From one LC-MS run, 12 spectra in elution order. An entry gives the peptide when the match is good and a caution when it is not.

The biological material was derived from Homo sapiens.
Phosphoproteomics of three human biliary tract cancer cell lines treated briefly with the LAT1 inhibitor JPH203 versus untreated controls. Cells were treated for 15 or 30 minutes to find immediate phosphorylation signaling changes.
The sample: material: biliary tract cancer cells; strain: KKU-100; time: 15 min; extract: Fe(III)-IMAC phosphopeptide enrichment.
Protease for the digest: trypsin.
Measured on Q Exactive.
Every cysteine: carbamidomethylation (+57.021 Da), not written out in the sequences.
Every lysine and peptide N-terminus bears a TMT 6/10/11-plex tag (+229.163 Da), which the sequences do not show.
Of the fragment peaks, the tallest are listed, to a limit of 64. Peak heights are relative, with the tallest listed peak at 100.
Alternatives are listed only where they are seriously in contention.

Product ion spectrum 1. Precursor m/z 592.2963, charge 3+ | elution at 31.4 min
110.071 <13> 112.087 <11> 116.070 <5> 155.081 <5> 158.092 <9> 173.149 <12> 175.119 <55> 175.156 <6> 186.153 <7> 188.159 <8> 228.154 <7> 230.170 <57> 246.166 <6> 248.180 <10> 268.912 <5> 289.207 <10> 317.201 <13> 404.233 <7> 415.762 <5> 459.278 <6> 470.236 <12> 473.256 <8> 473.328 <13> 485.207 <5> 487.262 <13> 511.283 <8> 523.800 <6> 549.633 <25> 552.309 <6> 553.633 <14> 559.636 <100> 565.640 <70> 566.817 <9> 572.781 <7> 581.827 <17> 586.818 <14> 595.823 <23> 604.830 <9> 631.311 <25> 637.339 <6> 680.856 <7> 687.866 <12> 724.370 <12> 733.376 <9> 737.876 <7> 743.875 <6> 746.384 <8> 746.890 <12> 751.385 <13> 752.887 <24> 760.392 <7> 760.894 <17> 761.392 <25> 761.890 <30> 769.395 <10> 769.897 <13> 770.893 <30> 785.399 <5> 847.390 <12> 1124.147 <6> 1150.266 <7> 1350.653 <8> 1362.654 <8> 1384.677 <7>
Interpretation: SSS[+79.9663]KSEGSPSQR
Chance of being right: 0.98
PTMs: phosphorylation on S3
Precursor error: +0.4 ppm
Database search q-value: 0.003
Source protein: Mitogen-activated protein kinase kinase kinase kinase 4 (MAP4K4, O95819)
Neutral mass: 1773.867 Da
Matched peaks:
559.64: prec-98(3+)
230.17: cleaved tag
175.12: y1
631.31: y6
595.82: b8-98(2+)
317.20: b1
487.26: y4
847.39: y8
470.24: y4-17
687.87: b10-98(2+)
112.09: immonium R-17
289.21: a1
158.09: y1-17
473.26: b3-98
572.78: b6(2+)
404.23: b2
680.86: y11-98(2+)
552.31: b7-98(2+)
459.28: b5-98(2+)
523.80: b6-98(2+)
637.34: y10-98(2+)
415.76: b4-98(2+)

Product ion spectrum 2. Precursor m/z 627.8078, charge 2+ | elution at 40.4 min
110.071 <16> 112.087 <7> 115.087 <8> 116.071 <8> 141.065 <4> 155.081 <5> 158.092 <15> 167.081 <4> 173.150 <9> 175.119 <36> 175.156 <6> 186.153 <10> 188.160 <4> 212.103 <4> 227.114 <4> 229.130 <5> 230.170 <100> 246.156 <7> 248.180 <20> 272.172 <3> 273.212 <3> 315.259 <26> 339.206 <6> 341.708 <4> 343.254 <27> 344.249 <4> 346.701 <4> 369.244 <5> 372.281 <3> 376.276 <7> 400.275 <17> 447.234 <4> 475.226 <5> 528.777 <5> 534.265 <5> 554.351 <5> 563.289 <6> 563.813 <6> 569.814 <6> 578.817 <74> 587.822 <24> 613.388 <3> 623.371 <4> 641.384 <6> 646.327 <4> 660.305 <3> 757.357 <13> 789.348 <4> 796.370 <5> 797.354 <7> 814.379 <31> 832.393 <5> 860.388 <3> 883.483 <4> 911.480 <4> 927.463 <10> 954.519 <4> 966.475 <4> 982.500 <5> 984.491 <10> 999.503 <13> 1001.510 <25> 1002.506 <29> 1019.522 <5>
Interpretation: LGPGS[+79.9663]SGGSAR
Chance of being right: 0.80
Lower-ranked matches: LGPGSS[+79.9663]GGSAR 0.20
Source protein: Transmembrane protein 11, mitochondrial (TMEM11, P17152)
Neutral mass: 1253.601 Da
Matched peaks (first sequence):
230.17: cleaved tag
578.82: prec-98(2+)
175.12: y1
814.38: y10-98
343.25: b1
315.26: a1
400.28: b2
158.09: y1-17
757.36: y9-98
112.09: immonium R-17
246.16: y2
554.35: b4
229.13: y2-17
534.27: y6
623.37: b5-98
911.48: b9-98
447.23: y5
212.10: GPG internal
660.31: y8-98
372.28: a2

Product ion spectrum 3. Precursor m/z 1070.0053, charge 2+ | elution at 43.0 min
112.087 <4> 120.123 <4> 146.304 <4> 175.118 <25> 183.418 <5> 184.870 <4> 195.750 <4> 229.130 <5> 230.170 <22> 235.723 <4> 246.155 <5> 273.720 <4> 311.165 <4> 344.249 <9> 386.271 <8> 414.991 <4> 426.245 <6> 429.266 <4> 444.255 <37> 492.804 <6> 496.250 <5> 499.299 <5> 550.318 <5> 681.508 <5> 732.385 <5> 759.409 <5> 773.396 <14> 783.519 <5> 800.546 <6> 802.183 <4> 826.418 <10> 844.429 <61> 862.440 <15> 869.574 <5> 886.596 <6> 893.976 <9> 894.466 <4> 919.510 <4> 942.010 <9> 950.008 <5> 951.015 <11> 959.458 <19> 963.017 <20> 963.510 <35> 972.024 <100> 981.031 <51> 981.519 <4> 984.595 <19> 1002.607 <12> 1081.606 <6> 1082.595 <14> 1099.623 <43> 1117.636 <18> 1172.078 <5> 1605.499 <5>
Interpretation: RKGS[+79.9663]DDAPYS[+79.9663]PTAR
Chance of being right: 0.98
PTMs: phosphorylation on S4 and phosphorylation on S10
Precursor error: -0.2 ppm
Source protein: Lysine-specific demethylase PHF2 (PHF2, O75151)
Neutral mass: 2137.996 Da
Matched peaks:
844.43: y8-98
1099.62: b6-98
444.26: y4
175.12: y1
230.17: cleaved tag
984.60: b5-98
959.46: y9-98
773.40: y7-98
386.27: b1
426.25: y4-18
800.55: b3
783.52: b3-17
869.57: b4-98
229.13: y2-17
246.16: y2
112.09: immonium R-17

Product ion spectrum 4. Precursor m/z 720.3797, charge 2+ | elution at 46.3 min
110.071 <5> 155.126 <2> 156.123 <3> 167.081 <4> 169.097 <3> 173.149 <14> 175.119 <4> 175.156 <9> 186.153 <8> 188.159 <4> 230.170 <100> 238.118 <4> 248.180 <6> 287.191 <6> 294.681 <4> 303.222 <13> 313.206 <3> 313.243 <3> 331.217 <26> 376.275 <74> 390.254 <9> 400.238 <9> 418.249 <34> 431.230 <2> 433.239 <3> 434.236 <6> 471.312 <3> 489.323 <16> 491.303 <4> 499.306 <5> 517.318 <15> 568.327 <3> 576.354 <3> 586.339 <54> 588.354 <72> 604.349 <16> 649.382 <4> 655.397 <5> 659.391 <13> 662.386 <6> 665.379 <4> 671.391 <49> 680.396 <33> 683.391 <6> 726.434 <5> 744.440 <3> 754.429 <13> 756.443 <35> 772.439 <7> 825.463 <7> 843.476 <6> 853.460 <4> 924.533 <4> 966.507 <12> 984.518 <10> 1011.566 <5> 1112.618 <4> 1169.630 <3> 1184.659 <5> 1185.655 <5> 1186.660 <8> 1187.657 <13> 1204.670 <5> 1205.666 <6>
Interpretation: TSVS[+79.9663]PAPDK
Chance of being right: 0.99
PTMs: phosphorylation on S4
Precursor error: -1.8 ppm
Source protein: Zinc finger protein 217 (ZNF217, O75362)
Neutral mass: 1438.745 Da
Matched peaks:
230.17: cleaved tag
376.28: y1
588.35: y3
586.34: b4-98
671.39: prec-98(2+)
756.44: y5
418.25: b2
331.22: b1
489.32: a3
517.32: b3
754.43: b6-98
303.22: a1
659.39: y4
966.51: b8-98
400.24: b2-18
390.25: a2
825.46: y6-98
683.39: b5-98
499.31: b3-18
1011.57: y8-98
924.53: y7-98
491.30: y2
169.10: PA internal

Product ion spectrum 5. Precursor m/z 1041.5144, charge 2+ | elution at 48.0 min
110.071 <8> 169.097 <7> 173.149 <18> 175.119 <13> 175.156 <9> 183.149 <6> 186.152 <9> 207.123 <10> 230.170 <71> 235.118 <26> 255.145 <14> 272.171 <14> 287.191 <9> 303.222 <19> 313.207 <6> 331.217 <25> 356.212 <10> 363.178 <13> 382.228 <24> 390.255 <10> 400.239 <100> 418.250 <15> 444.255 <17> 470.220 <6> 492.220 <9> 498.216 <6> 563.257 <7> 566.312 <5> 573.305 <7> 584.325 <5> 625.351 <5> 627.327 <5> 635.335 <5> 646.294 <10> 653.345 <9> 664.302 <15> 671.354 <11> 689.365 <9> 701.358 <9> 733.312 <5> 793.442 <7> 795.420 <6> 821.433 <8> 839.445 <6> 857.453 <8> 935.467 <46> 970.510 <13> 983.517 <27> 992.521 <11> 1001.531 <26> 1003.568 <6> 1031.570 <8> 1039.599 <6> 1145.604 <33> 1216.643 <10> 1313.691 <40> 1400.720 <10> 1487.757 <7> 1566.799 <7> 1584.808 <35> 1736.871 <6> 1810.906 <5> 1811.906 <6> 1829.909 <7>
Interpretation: TS[+79.9663]PSSPAPLPHQEATPR
Chance of being right: 0.98
PTMs: phosphorylation on S2
Precursor error: -0.2 ppm
Source protein: Anion exchange protein 2 (SLC4A2, P04920)
Neutral mass: 2081.014 Da
Matched peaks:
400.24: b2-98
230.17: cleaved tag
935.47: y8
1313.69: y12
1584.81: y15
1145.60: y10
235.12: PH internal
331.22: b1
303.22: a1
444.26: y4
664.30: PHQEAT internal
272.17: y2
255.15: y2-17
175.12: y1
363.18: PHQ internal
992.52: prec-98(2+)
671.35: b5-98
1400.72: y13
207.12: PH-28 internal
1216.64: y11
701.36: y6
492.22: PHQE internal
110.07: immonium H
169.10: PA internal
1487.76: y14
1566.80: y15-18
563.26: PHQEA internal
839.45: b7-98
470.22: a2
498.22: b2
584.33: b4-98

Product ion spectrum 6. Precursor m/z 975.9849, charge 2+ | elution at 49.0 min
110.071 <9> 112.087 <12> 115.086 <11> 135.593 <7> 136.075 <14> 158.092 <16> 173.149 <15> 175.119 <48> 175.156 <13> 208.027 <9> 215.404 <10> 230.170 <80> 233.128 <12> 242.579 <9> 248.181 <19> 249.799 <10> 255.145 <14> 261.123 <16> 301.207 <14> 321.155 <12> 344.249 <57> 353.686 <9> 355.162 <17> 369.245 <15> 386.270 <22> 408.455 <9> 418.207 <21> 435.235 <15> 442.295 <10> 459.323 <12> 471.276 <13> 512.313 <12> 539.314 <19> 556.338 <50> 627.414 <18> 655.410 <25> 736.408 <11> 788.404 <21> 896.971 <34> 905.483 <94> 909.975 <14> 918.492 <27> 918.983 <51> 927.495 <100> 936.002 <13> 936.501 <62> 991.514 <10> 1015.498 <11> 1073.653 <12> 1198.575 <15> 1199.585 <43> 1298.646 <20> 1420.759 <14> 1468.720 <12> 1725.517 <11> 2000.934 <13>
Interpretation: RTS[+79.9663]VPSPEQPQPYR
Chance of being right: 0.75
Lower-ranked matches: RT[+79.9663]SVPSPEQPQPYR 0.15
Source protein: DENN domain-containing protein 1A (DENND1A, Q8TEH3)
Neutral mass: 1949.955 Da
Matched peaks (first sequence):
230.17: cleaved tag
556.34: b3-98
175.12: y1
655.41: b4-98
386.27: b1
418.21: y3-17
788.40: y6
355.16: PEQ internal
158.09: y1-17
435.24: y3
1198.58: y10
136.08: immonium Y
459.32: a2
112.09: immonium R-17
321.16: y2-17

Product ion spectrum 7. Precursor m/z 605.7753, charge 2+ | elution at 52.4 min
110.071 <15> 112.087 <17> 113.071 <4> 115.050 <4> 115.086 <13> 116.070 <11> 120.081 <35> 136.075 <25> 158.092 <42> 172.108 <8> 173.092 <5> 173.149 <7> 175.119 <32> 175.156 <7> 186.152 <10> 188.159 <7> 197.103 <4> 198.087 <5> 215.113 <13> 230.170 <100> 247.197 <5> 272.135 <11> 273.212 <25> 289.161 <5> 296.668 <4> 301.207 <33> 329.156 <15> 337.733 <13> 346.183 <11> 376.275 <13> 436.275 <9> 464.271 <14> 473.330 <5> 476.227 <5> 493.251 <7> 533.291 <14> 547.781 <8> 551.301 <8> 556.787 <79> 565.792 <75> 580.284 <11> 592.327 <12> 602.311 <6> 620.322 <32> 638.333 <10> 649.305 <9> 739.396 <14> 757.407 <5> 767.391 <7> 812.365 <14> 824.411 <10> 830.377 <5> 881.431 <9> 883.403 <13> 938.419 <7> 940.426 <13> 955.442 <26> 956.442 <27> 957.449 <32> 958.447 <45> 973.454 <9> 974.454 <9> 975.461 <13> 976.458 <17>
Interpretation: AYS[+79.9663]SFGGGR
Chance of being right: 0.80
Lower-ranked matches: AYSS[+79.9663]FGGGR 0.20
Source protein: Eukaryotic translation initiation factor 4H (EIF4H, Q15056)
Neutral mass: 1209.536 Da
Matched peaks (first sequence):
230.17: cleaved tag
556.79: prec-98(2+)
158.09: y1-17
120.08: immonium F
301.21: b1
175.12: y1
620.32: b4-98
273.21: a1
136.08: immonium Y
112.09: immonium R-17
329.16: y4-17
533.29: b3-98
812.37: y8-98
464.27: b2
215.11: y2-17
580.28: y6
272.14: y3-17
346.18: y4
824.41: b6-98
649.31: y7-98
881.43: b7-98
436.28: a2
767.39: b5-98
493.25: y5
289.16: y3
476.23: y5-17
115.05: GG internal

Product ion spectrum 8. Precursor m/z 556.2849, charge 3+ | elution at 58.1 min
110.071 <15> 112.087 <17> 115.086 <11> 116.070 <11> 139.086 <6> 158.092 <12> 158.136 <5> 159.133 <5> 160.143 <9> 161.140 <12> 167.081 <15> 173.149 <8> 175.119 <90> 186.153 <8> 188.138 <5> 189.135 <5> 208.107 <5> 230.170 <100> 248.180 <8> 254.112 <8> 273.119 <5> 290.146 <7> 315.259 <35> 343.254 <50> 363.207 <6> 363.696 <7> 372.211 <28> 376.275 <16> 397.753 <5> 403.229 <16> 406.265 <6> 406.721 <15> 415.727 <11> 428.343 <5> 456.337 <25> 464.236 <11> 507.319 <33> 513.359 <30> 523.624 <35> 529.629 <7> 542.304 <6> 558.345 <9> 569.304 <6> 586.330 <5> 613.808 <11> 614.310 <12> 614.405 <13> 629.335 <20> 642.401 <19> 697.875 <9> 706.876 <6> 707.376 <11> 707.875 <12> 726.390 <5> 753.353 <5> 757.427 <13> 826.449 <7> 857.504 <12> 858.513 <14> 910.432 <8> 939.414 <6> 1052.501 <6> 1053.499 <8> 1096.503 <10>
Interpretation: IIGEDS[+79.9663]PSRLDR
Chance of being right: 0.99
PTMs: phosphorylation on S6
Precursor error: +2.3 ppm
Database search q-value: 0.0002
Source protein: Nuclear receptor corepressor 2 (NCOR2, Q9Y618)
Neutral mass: 1665.833 Da
Matched peaks:
230.17: cleaved tag
175.12: y1
343.25: b1
315.26: a1
523.62: prec-98(3+)
513.36: b3
372.21: y6(2+)
456.34: b2
629.34: y5-17
642.40: b4
112.09: immonium R-17
403.23: y3
406.72: y7-98(2+)
757.43: b5
614.41: a4
158.09: y1-17
614.31: y11-98(2+)+i
464.24: y8-98(2+)
613.81: y11-98(2+)
697.88: b11-98(2+)
363.70: y6-17(2+)
290.15: y2
826.45: b6-98
569.30: PSRLD internal
363.21: y6-18(2+)
542.30: y4-17
273.12: y2-17
726.39: y6-17
428.34: a2

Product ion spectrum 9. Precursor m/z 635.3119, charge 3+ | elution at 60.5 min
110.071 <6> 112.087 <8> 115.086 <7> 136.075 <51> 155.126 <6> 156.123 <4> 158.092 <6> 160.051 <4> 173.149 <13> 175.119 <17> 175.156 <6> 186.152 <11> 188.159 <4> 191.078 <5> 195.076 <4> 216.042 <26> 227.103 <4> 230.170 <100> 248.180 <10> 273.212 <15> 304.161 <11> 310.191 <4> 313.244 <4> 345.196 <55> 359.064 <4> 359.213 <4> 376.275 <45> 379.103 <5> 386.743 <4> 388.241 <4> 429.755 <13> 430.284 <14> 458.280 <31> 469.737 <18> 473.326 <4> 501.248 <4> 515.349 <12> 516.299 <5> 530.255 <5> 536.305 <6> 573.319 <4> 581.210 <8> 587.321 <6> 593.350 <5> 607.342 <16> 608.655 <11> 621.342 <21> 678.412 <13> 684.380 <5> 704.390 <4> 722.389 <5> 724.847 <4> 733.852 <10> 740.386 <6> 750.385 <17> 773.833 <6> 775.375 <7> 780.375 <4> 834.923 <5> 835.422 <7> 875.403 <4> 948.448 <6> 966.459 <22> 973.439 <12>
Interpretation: DIYETDY[+79.9663]YRK
Chance of being right: 0.85
Lower-ranked matches: DIYETDYY[+79.9663]RK 0.10
PTMs: phosphorylation on Y7
Precursor error: -1.7 ppm
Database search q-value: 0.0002
Neutral mass: 1902.914 Da
Matched peaks (first sequence):
230.17: cleaved tag
345.20: b1
136.08: immonium Y
376.28: y1
458.28: b2
216.04: immonium Y(ph)
966.46: b6
621.34: b3
469.74: y4(2+)
750.39: b4
430.28: a2
678.41: y3-17
515.35: y2-17
112.09: immonium R-17
948.45: b6-18
722.39: a4
593.35: a3
780.38: y9(2+)
359.06: DY[+79.9663] internal

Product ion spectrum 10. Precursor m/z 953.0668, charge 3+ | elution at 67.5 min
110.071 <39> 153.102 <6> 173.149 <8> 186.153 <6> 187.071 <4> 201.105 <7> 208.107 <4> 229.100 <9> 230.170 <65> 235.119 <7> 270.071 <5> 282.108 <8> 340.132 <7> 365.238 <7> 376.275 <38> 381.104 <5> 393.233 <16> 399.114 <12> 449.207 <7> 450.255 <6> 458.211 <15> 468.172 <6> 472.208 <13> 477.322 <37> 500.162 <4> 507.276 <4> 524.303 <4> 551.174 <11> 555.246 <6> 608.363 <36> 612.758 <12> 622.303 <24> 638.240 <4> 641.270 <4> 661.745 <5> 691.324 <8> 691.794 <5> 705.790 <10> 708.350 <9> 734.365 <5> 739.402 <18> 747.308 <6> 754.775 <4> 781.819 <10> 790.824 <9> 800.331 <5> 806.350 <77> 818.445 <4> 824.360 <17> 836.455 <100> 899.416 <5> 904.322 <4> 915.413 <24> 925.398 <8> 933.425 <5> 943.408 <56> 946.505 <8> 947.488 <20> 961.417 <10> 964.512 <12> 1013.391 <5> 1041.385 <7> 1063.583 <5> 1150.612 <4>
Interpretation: YGGDS[+79.9663]DHPS[+79.9663]DGETSVQPMMTK
Chance of being right: 0.98
PTMs: phosphorylation on S5 and phosphorylation on S9
Precursor error: -0.2 ppm
Source protein: Microprocessor complex subunit DGCR8 (DGCR8, Q8WYQ5)
Neutral mass: 2856.179 Da
Matched peaks:
836.46: y5
806.35: b6-98
230.17: cleaved tag
943.41: b7-98
110.07: immonium H
376.28: y1
477.32: y2
608.36: y3
622.30: b4
947.49: y6-17
739.40: y4
393.23: b1
472.21: b7-98(2+)
964.51: y6
229.10: PM internal
691.32: b5-98
946.51: y6-18
235.12: HP internal
201.11: PM-28 internal
365.24: a1
1041.39: b7
450.26: b2
661.75: b10-98(2+)
1013.39: a7
1063.58: y7
904.32: b6
754.78: b12-98(2+)
1150.61: y8
187.07: GE internal
818.45: y5-18
507.28: b3

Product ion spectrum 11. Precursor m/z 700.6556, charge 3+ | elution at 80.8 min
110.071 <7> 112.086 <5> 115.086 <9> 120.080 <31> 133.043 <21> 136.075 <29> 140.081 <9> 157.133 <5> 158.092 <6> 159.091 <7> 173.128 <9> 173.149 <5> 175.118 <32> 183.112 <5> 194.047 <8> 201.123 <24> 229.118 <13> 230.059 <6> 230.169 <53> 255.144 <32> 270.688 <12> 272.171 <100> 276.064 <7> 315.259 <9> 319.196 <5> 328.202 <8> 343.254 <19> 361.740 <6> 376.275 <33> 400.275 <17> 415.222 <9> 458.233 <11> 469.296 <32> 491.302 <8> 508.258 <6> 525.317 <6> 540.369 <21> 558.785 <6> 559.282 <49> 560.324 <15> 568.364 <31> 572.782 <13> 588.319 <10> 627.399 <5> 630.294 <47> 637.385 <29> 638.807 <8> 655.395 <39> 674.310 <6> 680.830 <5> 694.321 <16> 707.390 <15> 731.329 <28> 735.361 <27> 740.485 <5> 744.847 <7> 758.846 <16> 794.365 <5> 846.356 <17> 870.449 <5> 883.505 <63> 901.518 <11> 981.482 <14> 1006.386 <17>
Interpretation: LGS[+79.9663]VSLDLCDGDTGEPR
Chance of being right: 0.98
PTMs: phosphorylation on S3
Precursor error: +0.2 ppm
Source protein: eEF1A lysine and N-terminal methyltransferase (METTL13, Q8N6R0)
Neutral mass: 2098.945 Da
Matched peaks:
272.17: y2
883.51: b7-98
230.17: cleaved tag
559.28: y5
655.40: b5-98
255.14: y2-17
469.30: b3-98
175.12: y1
568.36: b4-98
731.33: y7
735.36: b5-18
201.12: SL internal
133.04: immonium C(cam)
343.25: b1
1006.39: y9
846.36: y8
400.28: b2
981.48: b7
229.12: LD internal
458.23: y4
173.13: SL-28 internal
315.26: a1
276.06: CD internal
158.09: y1-17
674.31: y6
112.09: immonium R-17
183.11: SL-18 internal

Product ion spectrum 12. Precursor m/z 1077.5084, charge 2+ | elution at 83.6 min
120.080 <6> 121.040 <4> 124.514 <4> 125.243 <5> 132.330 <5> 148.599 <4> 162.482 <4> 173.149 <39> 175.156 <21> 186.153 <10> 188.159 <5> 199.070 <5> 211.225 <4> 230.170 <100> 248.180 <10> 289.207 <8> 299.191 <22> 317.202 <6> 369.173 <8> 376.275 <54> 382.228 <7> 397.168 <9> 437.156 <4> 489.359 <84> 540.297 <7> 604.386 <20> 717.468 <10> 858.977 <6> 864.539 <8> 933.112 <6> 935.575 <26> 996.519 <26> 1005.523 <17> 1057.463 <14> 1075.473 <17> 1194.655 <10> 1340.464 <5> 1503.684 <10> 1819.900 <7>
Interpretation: S[+79.9663]M[+15.9949]GETESGDAFLDLK
Chance of being right: 0.90
Lower-ranked matches: SM[+15.9949]GET[+79.9663]ESGDAFLDLK 0.10
PTMs: phosphorylation on S1 and oxidation on M2
Precursor error: +0.8 ppm
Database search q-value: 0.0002
Source protein: Eukaryotic translation initiation factor 4E transporter (EIF4ENIF1, Q9NRA8)
Neutral mass: 2153.002 Da
Matched peaks (first sequence):
230.17: cleaved tag
489.36: y2
376.28: y1
935.58: y6
604.39: y3
1194.66: y9
717.47: y4
397.17: b1
369.17: a1
864.54: y5
120.08: immonium F